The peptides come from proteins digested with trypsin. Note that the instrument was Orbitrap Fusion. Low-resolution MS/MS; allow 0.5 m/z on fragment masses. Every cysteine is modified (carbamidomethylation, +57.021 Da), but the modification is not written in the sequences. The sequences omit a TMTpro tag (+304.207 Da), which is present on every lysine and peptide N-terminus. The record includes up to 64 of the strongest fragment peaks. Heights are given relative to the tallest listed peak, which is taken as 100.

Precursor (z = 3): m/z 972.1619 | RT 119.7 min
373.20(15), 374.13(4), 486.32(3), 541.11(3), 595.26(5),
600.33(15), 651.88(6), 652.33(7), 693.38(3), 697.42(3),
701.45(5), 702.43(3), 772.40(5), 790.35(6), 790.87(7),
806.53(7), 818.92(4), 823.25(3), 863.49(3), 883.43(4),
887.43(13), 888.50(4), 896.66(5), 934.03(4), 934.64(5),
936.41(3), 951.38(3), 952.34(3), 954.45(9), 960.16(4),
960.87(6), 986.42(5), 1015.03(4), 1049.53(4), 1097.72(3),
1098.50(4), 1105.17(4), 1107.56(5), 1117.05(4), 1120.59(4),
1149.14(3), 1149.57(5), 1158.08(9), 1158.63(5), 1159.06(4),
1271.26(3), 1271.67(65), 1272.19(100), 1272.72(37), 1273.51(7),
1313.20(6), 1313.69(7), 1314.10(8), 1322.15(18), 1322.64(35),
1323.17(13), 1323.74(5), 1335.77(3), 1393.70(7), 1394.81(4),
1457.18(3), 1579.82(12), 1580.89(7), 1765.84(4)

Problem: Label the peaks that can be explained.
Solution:
y3 373.20
y3 M+1 374.13
y4 486.32
y5 600.33
b3 693.38
y6 701.45
y6 M+1 702.43
y7 772.40
b11(2+) 790.35
b4 806.53
b12(2+) 818.92
b5 863.49
b13(2+) 883.43
y8 887.43
y8 M+1 888.50
y9 986.42
b7 1049.53
b17-18(2+) 1098.50
b17(2+) 1107.56
b8 1120.59
b18-18(2+) 1149.14
y10 1149.57
b18(2+) 1158.08
b20(2+) 1271.67
b21-18(2+) 1313.20
b21(2+) 1322.64
y12 1335.77
b10 1393.70
b10 M+1 1394.81
b11 1579.82
b11 M+1 1580.89
b13 1765.84

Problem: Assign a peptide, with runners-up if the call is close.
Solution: QLFIGGEACLWGEYVDATNLTPR
Est. probability: 0.99

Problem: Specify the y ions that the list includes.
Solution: y3, y4, y5, y6, y7, y8, y9, y10 and y12.

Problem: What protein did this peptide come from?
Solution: Beta-hexosaminidase (HEXB, A0A5F7ZGX4), residues 480 to 502; number of other genes with the same peptide: 1.